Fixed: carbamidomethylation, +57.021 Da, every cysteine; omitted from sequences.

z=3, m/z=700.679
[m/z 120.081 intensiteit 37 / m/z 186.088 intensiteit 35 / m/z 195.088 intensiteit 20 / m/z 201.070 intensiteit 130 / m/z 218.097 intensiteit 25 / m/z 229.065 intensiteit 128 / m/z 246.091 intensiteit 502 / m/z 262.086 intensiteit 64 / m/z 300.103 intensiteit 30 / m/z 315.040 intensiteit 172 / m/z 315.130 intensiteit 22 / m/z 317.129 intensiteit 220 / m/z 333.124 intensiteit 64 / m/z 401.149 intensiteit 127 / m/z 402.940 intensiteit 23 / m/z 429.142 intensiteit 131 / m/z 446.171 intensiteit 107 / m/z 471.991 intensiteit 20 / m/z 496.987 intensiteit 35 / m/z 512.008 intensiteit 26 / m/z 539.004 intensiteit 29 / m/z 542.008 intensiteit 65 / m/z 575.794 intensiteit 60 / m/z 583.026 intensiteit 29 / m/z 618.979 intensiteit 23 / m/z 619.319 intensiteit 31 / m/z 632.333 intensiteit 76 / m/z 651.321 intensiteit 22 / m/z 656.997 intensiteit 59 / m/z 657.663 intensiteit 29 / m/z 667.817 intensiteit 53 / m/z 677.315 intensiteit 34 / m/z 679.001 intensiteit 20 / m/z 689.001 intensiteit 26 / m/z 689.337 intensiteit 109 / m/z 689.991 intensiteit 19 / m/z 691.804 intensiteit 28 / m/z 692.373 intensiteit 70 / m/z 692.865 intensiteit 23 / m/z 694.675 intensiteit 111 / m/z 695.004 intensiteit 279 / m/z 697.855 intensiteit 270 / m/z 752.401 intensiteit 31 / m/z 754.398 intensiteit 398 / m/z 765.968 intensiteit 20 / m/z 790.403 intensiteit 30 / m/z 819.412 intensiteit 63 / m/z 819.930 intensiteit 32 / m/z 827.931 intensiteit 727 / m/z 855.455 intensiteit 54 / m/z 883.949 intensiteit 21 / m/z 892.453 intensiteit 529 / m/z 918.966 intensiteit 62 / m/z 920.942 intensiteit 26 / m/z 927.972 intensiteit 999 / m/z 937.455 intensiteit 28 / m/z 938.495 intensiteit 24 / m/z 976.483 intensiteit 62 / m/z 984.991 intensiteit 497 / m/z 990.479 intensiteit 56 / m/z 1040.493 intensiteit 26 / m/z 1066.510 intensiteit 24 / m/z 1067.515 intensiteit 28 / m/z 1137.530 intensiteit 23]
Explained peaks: immonium F at 120.081 | internal NA at 186.088 | a2 at 218.097 | b2-NH3 at 229.065 | b2 at 246.091 | b3-NH3 at 300.103 | internal NAE at 315.130 | b3 at 317.129 | b4-NH3 at 429.142 | b4 at 446.171 | y9(2+) at 575.794 | y10(2+) at 632.333 | y16(3+) at 656.997 | y11-NH3(2+) at 689.337 | precursor-H2O(3+) at 694.675 | precursor-NH3(3+) at 695.004 | y11(2+) at 697.855 | y6 at 752.401 | y12(2+) at 754.398 | y13-NH3(2+) at 819.412 | y13(2+) at 827.931 | y14(2+) at 892.453 | y15-H2O(2+) at 918.966 | y15(2+) at 927.972 | y16-NH3(2+) at 976.483 | y16(2+) at 984.991
Possible peptides:
1. MNAEFIMLNHFSQRYAK [99%]
Modified residues: none
Chemical formula: C94H142N26O25S2
Calculated mass: 2099.0081 Da
Explained intensity: 78%
Bonds covered: 9 of 16
Protein: Zinc phosphodiesterase ELAC protein 2 (ELAC2, Q9BQ52)
Protein positions: 715-731

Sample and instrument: The specimen is from Homo sapiens. Proteins were cut into peptides with trypsin. Fragmentation | HCD.